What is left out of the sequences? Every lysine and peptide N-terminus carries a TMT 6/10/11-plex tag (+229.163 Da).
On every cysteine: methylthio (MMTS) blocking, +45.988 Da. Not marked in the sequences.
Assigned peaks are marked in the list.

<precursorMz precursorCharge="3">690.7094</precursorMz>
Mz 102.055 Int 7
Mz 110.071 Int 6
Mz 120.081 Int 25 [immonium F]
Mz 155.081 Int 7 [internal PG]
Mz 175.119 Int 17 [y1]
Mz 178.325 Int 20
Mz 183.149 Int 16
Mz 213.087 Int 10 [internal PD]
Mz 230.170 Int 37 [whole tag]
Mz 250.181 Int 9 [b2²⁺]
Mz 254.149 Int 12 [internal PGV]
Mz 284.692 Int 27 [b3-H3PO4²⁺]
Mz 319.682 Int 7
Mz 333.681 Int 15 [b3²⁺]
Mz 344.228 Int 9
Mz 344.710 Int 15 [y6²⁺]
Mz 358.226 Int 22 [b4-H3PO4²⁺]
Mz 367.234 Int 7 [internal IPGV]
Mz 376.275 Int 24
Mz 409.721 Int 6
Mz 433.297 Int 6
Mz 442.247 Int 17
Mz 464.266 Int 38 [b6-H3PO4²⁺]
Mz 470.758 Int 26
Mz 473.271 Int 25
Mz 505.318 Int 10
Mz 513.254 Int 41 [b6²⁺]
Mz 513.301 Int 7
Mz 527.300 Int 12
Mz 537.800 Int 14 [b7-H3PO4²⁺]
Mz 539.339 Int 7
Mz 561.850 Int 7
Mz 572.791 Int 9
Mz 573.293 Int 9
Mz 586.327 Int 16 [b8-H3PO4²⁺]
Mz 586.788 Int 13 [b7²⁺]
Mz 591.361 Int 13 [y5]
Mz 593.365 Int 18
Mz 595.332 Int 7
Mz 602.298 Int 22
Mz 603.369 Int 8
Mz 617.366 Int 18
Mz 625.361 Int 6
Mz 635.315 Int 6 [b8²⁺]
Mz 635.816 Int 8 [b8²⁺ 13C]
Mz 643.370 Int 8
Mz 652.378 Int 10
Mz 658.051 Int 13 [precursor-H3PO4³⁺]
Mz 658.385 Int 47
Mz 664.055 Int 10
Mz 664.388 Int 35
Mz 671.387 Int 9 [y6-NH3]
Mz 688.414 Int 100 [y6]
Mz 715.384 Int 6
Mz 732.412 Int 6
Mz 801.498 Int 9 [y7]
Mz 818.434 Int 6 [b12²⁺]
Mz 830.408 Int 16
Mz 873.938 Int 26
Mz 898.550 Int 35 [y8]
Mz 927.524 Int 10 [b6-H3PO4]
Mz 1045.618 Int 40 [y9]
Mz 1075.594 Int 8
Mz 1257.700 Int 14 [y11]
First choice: IRS[Phospho]FPDFPIPGVLFR - 99%
Modified residues: phosphorylation on S3
Formula: C94[13C]4H150N22[15N]O24P
Bonds covered: 10 of 14
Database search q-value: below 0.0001
Protein: Adenine phosphoribosyltransferase (Aprt, P08030)
Species: Mus musculus
Measured neutral mass: 2069.106 Da
Residues the ladder does not order: I1-R2, P5-D6, G11-V12, L13-F14

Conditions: Species of origin: Mus musculus. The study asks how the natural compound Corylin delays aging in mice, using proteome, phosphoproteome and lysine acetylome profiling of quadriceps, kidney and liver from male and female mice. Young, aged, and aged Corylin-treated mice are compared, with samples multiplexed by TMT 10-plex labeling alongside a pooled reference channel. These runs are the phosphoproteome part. The sample: strain: C57BL/6J; material: quadriceps muscle; extract: TiO2 phosphopeptide enrichment (acetyl-lysine flow-through); sex: female; mixed groups: young, aged, aged + Corylin, pooled reference. The proteins had been digested by trypsin. What were the spectra measured on? Orbitrap Fusion Lumos.